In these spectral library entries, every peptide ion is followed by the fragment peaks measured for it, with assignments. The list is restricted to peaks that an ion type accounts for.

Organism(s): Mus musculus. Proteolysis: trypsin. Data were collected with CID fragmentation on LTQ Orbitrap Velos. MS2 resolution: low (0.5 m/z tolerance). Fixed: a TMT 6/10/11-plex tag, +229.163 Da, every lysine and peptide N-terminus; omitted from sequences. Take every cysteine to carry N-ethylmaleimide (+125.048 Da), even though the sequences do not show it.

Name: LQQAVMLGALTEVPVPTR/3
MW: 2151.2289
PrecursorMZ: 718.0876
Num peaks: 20
373.21 29 y3
374.22 6 y3 13C
536.03 50 b8++
569.37 100 y5
571.61 66 b9++
627.79 17 b10++
668.47 37 y6
669.56 54 b11-H2O++
678.66 48 b11++
743.26 26 b12++
769.53 11 b5
770.51 6 b5 13C
792.44 77 b13++
797.40 23 y7
798.41 14 y7 13C
890.83 36 b15++
898.44 19 y8
899.52 13 y8 13C
1013.54 8 b7
1014.55 5 b7 13C
Probability: 0.99